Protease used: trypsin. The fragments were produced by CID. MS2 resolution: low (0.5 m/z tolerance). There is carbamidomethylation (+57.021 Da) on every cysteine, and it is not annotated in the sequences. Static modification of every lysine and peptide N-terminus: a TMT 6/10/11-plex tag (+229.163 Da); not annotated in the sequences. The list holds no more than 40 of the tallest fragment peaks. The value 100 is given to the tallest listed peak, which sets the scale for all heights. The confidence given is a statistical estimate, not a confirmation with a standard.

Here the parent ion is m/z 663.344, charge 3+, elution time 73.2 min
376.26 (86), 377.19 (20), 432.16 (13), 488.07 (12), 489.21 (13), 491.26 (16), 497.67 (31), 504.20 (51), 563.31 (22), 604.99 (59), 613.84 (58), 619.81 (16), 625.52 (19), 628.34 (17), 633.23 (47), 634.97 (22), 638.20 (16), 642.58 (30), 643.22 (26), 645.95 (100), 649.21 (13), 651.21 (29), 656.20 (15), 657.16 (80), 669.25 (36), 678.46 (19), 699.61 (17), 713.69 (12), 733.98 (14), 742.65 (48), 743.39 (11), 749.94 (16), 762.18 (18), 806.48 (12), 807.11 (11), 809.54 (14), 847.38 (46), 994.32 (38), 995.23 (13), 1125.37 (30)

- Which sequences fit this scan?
  - FGGQDIFMTEEQK: 0.99

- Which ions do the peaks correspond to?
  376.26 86 y1+
377.19 20 ?
432.16 13 y5++
488.07 12 ?
489.21 13 ?
491.26 16 b3+
497.67 31 y6++ or b7++
504.20 51 y2+
563.31 22 b8++
604.99 59 b9-H2O++
613.84 58 b9++
619.81 16 ?
625.52 19 ?
628.34 17 ?
633.23 47 y3+
634.97 22 ?
638.20 16 ?
642.58 30 ?
643.22 26 ?
645.95 100 ?
649.21 13 ?
651.21 29 ?
656.20 15 ?
657.16 80 parent-H2O+++
669.25 36 b10-H2O++
678.46 19 b10++
699.61 17 ?
713.69 12 ?
733.98 14 b11-H2O++ or b5+
742.65 48 b11++
743.39 11 ?
749.94 16 ?
762.18 18 y4+
806.48 12 y12++
807.11 11 b12++
809.54 14 ?
847.38 46 b6+
994.32 38 y6+ or b7+
995.23 13 ?
1125.37 30 b8+